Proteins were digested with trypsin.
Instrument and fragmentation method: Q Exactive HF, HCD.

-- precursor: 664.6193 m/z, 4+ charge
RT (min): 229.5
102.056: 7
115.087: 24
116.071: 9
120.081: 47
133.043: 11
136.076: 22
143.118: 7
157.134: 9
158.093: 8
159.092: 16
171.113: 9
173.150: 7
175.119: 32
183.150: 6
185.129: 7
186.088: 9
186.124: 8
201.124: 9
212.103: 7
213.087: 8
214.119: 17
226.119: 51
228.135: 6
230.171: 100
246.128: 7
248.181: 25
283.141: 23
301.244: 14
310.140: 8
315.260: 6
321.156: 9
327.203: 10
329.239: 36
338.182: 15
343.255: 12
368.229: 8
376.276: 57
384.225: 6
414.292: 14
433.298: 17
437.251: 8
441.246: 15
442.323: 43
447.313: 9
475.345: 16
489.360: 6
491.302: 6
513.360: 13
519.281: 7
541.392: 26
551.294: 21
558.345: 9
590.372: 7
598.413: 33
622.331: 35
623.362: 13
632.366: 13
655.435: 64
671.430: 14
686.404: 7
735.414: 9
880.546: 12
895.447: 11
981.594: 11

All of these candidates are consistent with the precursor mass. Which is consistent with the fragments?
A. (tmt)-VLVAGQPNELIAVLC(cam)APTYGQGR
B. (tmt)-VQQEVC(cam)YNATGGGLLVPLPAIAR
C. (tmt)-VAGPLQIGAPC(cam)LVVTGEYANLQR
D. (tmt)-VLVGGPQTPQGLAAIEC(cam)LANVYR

Answer: D ((tmt)-VLVGGPQTPQGLAAIEC(cam)LANVYR).

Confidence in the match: 99%
Assignments: {"y1 +R": 175.119, "y2 +Y": 338.182, "y3 +V": 437.251, "y4 +N": 551.294, "y5 +A": 622.331, "y6 +L": 735.414, "y7 +C(cam)": 895.447, "b1 +(tmt)-V": 329.239, "b2 +L": 442.323, "b3 +V": 541.392, "b4 +G": 598.413, "b5 +G": 655.435, "b7 +PQ": 880.546, "b8 +T": 981.594, "y1-NH3": 158.093, "y2-NH3": 321.156, "a1": 301.244, "internal-GGP": 212.103, "internal-VGG": 214.119, "internal-GPQ": 283.141, "internal-LVGG": 327.203, "Imm-E": 102.056, "Imm-C(cam)": 133.043, "Imm-Y": 136.076, "whole tag": 230.171}